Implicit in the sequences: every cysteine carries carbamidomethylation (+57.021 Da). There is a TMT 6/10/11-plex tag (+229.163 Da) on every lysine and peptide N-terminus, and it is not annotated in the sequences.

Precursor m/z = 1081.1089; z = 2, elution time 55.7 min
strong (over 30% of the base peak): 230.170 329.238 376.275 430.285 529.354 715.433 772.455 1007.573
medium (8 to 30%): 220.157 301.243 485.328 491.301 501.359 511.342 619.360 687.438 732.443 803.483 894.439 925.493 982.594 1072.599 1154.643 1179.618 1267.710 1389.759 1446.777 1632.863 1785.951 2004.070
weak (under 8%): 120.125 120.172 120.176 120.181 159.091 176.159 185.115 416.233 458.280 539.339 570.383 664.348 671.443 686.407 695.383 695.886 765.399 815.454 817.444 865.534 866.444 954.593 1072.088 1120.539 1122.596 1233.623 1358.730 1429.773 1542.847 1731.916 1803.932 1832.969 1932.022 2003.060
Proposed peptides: {"VTVWGPLGN[Deamidated]GFAIQDK": "secure, 99%"}
Modifications: deamidation on N9 | Molecular formula: C95[13C]8H159N21[15N]2O27 | Calculated mass: 2160.1985 Da | Precursor mass error: +2.2 ppm | Share of listed intensity explained: 80% | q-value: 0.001 | Precursor neutral mass: 2160.203 Da | Residues the ladder does not order: P6-L7, G10-F11
Assignments: 159.091 [imm(W)], 230.170 [whole tag], 301.243 [a1], 329.238 [b1], 376.275 [y1], 430.285 [b2], 491.301 [y2], 501.359 [a3], 511.342 [b3-H2O], 529.354 [b3], 619.360 [y3], 687.438 [a4], 695.383 [y11 2+], 695.886 [y11 2+ isotope], 715.433 [b4], 732.443 [y4], 772.455 [b5], 803.483 [y5], 954.593 [a7], 982.594 [b7], 1007.573 [y7], 1072.088 [precursor-H2O 2+], 1072.599 [precursor-NH3 2+], 1122.596 [y8], 1154.643 [b9], 1179.618 [y9], 1358.730 [b11], 1389.759 [y11], 1429.773 [b12], 1446.777 [y12], 1542.847 [b13], 1632.863 [y13], 1731.916 [y14], 1785.951 [b15], 1832.969 [y15]

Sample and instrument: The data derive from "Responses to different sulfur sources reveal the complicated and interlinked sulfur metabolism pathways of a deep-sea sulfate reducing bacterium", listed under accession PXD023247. Source species: Oceanidesulfovibrio marinus. The sample: run type: fraction series; strain: CS1; material: cells. Digestion protease: trypsin. The measurements used Q Exactive Plus as the mass spectrometer and HCD for fragmentation.